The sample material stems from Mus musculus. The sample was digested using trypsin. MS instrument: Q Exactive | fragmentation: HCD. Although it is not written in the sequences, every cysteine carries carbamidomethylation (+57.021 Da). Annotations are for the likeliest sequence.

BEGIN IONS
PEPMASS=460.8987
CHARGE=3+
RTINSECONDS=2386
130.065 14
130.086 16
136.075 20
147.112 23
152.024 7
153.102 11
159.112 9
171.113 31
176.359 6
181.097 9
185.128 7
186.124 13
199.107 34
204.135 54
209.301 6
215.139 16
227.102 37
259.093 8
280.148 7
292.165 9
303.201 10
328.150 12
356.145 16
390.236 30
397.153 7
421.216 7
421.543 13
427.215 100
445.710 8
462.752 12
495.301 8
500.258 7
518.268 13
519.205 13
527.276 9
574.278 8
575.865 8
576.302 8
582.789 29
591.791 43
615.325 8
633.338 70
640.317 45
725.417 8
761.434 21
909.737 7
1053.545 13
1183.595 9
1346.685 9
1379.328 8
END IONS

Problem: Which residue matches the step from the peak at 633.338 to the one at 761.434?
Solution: The two peaks differ by 128.096; this matches lysine (K), residue mass 128.095.

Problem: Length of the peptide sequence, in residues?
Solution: Its length is 12 residues.

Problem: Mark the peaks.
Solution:
mz,ion
147.112,y(1)
204.135,y(2)
303.201,y(3)
390.236,y(4)
633.338,y(6)
761.434,y(7)
462.752,y(8)++
1053.545,y(9)
527.276,y(9)++
591.791,y(10)++
640.317,y(11)++
427.215,y(11)+++
199.107,b(2)
328.150,b(3)
130.086,y(1)-NH3
186.124,y(2)-H2O
280.148,y(5)-NH3++
615.325,y(6)-H2O
518.268,y(9)-H2O++
582.789,y(10)-H2O++
181.097,b(2)-H2O
171.113,a(2)
227.102,internal PE
259.093,internal EE
292.165,internal YK
356.145,internal PEE
136.075,immonium Y

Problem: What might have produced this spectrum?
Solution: TPEEYKGWSVGK
Chance of being right: 99%
Competing matches: nothing close